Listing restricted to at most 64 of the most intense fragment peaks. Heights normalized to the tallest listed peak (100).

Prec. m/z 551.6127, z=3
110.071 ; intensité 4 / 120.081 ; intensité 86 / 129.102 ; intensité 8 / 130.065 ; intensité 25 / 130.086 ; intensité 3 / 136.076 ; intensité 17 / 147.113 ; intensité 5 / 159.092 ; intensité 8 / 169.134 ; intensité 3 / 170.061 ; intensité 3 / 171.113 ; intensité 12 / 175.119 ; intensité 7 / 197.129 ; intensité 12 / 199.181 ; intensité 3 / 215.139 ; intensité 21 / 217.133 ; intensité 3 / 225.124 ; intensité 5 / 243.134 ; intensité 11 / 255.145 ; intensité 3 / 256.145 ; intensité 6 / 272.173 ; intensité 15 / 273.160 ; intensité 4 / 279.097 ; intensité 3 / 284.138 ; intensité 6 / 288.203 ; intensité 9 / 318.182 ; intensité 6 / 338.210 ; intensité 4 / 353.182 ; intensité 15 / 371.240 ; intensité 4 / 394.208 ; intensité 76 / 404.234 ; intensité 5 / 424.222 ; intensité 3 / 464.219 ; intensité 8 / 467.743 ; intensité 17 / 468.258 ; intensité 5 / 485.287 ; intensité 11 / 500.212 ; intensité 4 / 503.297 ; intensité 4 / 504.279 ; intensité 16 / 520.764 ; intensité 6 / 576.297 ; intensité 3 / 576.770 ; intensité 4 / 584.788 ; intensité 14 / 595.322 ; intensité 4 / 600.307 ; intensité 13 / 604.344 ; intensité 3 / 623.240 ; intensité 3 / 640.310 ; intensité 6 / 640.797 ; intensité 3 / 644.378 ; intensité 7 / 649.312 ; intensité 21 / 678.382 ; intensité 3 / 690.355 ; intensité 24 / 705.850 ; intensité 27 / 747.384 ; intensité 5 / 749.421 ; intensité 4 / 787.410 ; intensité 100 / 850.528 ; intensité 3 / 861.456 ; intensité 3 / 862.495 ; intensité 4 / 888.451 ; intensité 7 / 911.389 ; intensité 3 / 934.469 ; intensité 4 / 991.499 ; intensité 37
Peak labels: none made
Match: no peptide assigned
Observed mass: 1651.816 Da

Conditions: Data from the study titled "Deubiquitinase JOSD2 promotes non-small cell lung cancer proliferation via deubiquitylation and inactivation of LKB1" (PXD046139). The analysed material came from Homo sapiens. The study asks how the deubiquitinase JOSD2 promotes non-small cell lung cancer growth, and it identifies LKB1 as a substrate whose kinase activity JOSD2 suppresses. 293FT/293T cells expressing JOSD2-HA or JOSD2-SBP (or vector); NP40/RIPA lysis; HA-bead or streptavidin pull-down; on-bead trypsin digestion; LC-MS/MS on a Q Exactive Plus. Experimental condition: material: cell lysate affinity pull-down. The protease here was trypsin. The mass spectrometer used was Q Exactive Plus, with HCD as the fragmentation method.